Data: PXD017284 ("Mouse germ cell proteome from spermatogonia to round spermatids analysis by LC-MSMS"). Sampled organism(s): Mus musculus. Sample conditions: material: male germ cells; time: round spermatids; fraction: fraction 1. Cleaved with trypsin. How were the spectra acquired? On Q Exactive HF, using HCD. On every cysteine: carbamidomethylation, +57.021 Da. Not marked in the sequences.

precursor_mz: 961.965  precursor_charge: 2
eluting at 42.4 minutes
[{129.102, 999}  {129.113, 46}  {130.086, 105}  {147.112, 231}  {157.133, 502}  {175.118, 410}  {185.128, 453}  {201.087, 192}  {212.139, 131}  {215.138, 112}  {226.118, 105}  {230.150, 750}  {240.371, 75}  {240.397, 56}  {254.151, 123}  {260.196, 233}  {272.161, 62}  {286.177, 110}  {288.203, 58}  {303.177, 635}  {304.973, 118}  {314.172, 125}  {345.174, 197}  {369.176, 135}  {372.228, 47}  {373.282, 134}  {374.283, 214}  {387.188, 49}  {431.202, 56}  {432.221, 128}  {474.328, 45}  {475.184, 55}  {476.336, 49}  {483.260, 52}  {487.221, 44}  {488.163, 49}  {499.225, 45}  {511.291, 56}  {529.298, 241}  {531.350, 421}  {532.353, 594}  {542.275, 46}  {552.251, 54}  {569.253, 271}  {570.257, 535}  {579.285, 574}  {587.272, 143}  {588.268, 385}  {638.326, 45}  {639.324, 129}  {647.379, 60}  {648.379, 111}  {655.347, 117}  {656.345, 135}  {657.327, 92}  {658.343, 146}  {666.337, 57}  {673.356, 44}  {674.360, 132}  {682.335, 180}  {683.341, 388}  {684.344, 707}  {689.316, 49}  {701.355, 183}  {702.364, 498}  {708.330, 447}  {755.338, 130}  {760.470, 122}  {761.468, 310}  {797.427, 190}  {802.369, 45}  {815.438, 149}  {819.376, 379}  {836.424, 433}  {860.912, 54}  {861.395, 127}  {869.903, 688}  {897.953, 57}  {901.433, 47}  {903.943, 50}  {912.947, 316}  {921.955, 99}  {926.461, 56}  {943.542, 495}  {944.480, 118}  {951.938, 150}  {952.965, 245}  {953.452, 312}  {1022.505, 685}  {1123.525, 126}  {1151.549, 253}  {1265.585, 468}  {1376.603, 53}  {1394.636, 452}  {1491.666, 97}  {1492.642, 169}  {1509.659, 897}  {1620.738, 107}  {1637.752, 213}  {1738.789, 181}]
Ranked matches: {"AITKDENEWKEFEQR": "99%"}
Mods: none
Formula: C84H127N23O29
Monoisotopic mass: 1921.9170 Da
Intensity explained: 50%
Cleavages seen: 14 of 14
Organism: Mus musculus
Residues whose order the peaks leave open: none
Matched peaks:
129.113  imm. R
157.133  a2
175.118  y1
185.128  b2
212.139  int TK-H2O
215.138  int IT
230.150  int TK
286.177  b3
303.177  y2
345.174  int TKD
432.221  y3
488.163  int DENE
511.291  b5-H2O
529.298  b5
579.285  y4
658.343  b6
689.316  y10-NH3 2+
708.330  y5
755.338  y11 2+
802.369  b13-NH3 2+
819.376  y12 2+
836.424  y6
860.912  y13-H2O 2+
861.395  y13-NH3 2+
869.903  y13 2+
901.433  b8
926.461  y14 2+
952.965  precursor-H2O 2+
953.452  precursor-NH3 2+
1022.505  y7
1151.549  y8
1265.585  y9
1376.603  y10-H2O
1394.636  y10
1491.666  y11-H2O
1492.642  y11-NH3
1509.659  y11
1620.738  b13
1637.752  y12
1738.789  y13